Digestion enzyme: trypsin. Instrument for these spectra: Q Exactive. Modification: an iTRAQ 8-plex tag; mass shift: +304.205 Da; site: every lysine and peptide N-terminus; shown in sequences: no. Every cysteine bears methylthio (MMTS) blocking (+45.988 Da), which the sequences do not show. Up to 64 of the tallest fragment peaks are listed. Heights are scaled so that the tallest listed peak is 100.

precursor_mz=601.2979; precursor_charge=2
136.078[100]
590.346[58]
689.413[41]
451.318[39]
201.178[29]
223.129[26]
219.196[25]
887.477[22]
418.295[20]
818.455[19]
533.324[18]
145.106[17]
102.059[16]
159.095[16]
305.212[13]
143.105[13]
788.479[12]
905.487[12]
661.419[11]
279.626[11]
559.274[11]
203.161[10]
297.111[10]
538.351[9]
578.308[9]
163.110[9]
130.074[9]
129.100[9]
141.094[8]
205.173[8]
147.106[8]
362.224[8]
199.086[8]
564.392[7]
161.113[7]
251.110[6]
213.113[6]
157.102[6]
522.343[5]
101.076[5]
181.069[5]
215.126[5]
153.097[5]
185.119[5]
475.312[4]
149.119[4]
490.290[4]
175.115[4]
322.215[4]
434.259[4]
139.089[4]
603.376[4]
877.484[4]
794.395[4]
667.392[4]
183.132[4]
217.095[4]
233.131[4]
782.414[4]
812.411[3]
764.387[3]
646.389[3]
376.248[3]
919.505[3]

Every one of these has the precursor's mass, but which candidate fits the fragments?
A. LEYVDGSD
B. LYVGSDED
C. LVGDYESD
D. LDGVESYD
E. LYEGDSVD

The answer is D. b and y ions with a match: 1 for A, 1 for B, 2 for C, 7 for D and 1 for E.

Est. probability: 0.98
Annotated peaks:
y2 +YD: 297.11
b1 +L: 418.30
b2 +D: 533.32
b3 +G: 590.35
b4 +V: 689.41
b5 +E: 818.46
b6 +S: 905.49
b6-18: 887.48
a4: 661.42
intact tag: 305.21